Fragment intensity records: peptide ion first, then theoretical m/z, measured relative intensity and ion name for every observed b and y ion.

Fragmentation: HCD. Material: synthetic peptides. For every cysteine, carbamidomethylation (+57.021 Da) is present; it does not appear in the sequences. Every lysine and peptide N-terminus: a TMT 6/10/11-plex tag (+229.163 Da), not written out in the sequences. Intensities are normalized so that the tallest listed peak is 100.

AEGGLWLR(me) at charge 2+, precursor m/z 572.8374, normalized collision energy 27
189.135 100 y1
301.207 18 b1
302.219 34 y2
422.737 4 y7 2+
430.250 22 b2
487.271 4 b3
657.377 29 b5
658.404 9 y5
715.425 24 y6
843.456 48 b6
844.468 29 y7
956.540 43 b7

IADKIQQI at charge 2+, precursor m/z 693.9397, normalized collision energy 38
132.102 2 y1
260.160 4 y2
343.254 58 b1
388.219 2 y3
414.291 24 b2
443.792 49 b4 2+
500.334 42 b5 2+
529.318 100 b3
564.363 81 b6 2+
628.392 44 b7 2+
858.561 37 y5
886.576 11 b4
973.588 18 y6
999.660 6 b5
1044.625 28 y7
1127.719 4 b6

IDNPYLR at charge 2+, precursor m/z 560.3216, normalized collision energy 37
175.119 60 y1
288.203 5 y2
343.254 13 b1
458.281 47 b2
548.319 20 y4
572.324 100 b3
662.362 76 y5
669.377 13 b4
777.389 18 y6
832.440 37 b5
945.524 14 b6

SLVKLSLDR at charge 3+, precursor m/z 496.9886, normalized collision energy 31
175.119 49 y1
317.202 2 b1
430.286 3 b2
443.810 10 b4 2+
490.262 1 y4
500.352 9 b5 2+
529.355 2 b3
530.340 3 y7 2+
543.868 13 b6 2+
586.882 4 y8 2+
600.410 11 b7 2+
603.346 2 y5
657.924 100 b8 2+

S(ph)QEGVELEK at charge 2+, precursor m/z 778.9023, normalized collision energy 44
376.276 100 y1
397.169 21 b1
505.318 39 y2
525.227 5 b2
618.402 38 y3
654.270 6 b3
711.291 3 b4
747.445 24 y4
810.360 2 b5
846.513 6 y5
903.535 16 y6
939.402 2 b6
1032.578 5 y7
1160.636 2 y8

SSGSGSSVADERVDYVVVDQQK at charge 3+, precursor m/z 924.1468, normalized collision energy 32
376.276 18 y1
632.393 36 y3
675.328 9 b12 2+
747.420 9 y4
782.376 55 b14 2+
789.446 9 y11 2+
846.488 9 y5
853.967 100 y12 2+
945.557 9 y6
1064.506 64 b10
1070.024 45 b19 2+
1207.688 27 y8

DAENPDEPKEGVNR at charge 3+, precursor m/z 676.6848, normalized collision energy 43
175.119 59 y1
289.162 9 y2
345.197 80 b1
416.234 44 b2
445.252 67 y4
466.280 2 y6 2+
514.806 72 y7 2+
545.277 89 b3
574.294 12 y5
579.327 64 y8 2+
636.841 3 y9 2+
659.320 100 b4
685.367 23 y10 2+
727.880 3 b9 2+
742.389 7 y11 2+
756.373 7 b5
792.401 4 b10 2+
806.910 2 y12 2+
820.912 5 b11 2+
842.429 5 y13 2+
871.399 48 b6
927.468 9 b13 2+
931.552 2 y6
1028.605 17 y7
1157.648 5 y8
1272.675 2 y9
1369.727 6 y10